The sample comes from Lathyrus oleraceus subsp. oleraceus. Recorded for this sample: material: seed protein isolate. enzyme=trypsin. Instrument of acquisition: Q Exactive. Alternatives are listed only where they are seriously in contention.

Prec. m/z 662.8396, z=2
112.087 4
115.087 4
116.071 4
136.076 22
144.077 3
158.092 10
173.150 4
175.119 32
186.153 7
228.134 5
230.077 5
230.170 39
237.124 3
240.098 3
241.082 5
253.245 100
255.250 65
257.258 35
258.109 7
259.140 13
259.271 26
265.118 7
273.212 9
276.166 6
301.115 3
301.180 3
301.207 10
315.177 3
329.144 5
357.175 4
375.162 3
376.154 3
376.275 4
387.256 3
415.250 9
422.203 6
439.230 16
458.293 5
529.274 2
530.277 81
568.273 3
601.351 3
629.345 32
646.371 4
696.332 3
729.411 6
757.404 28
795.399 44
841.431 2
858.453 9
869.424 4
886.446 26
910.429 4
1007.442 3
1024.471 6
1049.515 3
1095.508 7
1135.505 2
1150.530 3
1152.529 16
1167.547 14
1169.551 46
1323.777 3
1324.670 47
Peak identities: {"y(1)": 175.12, "y(2)": 276.17, "y(3)": 439.23, "y(4)": 568.27, "y(5)": 696.33, "y(6)": 795.40, "y(7)": 910.43, "y(8)": 1024.47, "b(1)": 301.21, "b(2)": 415.25, "b(3)": 530.28, "b(4)": 629.35, "b(5)": 757.40, "b(6)": 886.45, "b(7)": 1049.52, "y(1)-NH3": 158.09, "y(2)-NH3": 259.14, "y(3)-NH3": 422.20, "y(8)-NH3": 1007.44, "b(6)-NH3": 869.42, "a(1)": 273.21, "a(2)": 387.26, "a(4)": 601.35, "a(5)": 729.41, "a(6)": 858.45, "parent": 1324.67, "VQ internal": 228.13, "ND internal": 230.08, "YT-CO internal": 237.12, "QE-H2O internal": 240.10, "QE internal": 258.11, "YT internal": 265.12, "NDV internal": 329.14, "VQE internal": 357.18, "imm(R-NH3)": 112.09, "imm(Y)": 136.08, "tag ion": 230.17}
Call: [+229.1629]-ANDVQEYTR
P(correct): 99%
Modifications: a TMT 6/10/11-plex tag on the N-terminus
Elemental formula: C53[13C]4H90N15[15N]O20
Calculated mass: 1323.6622 Da
Error: +1.9 ppm
Cleavages seen: 8 of 8
Protein: TMEM205-like domain-containing protein (KIW84_074683, A0A9D4ZYX6)
Residues: 281-289
Protein's organism: Pisum sativum
Observed mass: 1323.665 Da
Order not shown by the fragments: none